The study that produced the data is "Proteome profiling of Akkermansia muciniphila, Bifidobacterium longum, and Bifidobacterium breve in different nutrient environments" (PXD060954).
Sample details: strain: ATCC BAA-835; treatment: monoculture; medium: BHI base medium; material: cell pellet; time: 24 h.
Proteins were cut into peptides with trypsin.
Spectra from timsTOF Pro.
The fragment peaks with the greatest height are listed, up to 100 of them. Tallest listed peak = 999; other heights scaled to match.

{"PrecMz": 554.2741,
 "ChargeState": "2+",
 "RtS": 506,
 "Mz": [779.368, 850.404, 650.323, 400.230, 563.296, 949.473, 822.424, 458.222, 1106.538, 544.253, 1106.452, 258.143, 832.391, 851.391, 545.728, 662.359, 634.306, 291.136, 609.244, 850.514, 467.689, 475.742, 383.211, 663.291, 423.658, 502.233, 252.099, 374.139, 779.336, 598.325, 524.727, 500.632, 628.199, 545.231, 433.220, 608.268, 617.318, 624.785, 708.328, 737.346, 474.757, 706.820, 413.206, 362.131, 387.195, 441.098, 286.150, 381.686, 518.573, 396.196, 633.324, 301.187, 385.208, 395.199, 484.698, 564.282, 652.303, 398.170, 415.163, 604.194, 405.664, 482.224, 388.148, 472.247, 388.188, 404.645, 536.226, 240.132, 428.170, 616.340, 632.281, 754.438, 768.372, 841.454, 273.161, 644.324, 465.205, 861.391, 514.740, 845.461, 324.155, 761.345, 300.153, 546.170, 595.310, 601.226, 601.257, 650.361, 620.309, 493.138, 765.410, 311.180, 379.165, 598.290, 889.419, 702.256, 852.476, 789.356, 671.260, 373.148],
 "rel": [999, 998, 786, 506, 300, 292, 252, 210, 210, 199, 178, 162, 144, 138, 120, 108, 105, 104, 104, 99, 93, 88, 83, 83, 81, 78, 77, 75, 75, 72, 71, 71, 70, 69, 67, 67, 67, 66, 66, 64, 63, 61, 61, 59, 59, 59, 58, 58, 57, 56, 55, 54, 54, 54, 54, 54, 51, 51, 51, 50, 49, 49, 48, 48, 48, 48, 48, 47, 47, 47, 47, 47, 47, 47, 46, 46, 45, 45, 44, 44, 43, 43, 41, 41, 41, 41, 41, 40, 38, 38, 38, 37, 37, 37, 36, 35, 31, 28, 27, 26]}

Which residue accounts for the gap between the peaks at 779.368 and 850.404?
That is a gap of 71.036, so it matches alanine (A) (residue mass 71.037).

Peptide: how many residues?
The peptide is 10 residues long.

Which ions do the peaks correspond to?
{"779.37": "y6", "850.40": "y7", "650.32": "y5", "400.23": "y3", "563.30": "y4", "949.47": "y8", "458.22": "b5", "258.14": "b3", "832.39": "y7-18", "383.21": "y3-17", "708.33": "b7", "286.15": "y2-17", "240.13": "b3-18", "761.35": "y6-18", "300.15": "internal VAE"}

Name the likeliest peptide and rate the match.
{"GTVAESYPQR": "firm"}

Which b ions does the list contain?
b3, b5 and b7.

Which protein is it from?
Holliday junction branch migration complex subunit RuvA (ruvA, B2UKW6), residues 30 to 39.

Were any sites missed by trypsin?
No missed cleavages.

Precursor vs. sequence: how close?
A theoretical m/z of 554.2751 puts the error at -1.8 ppm.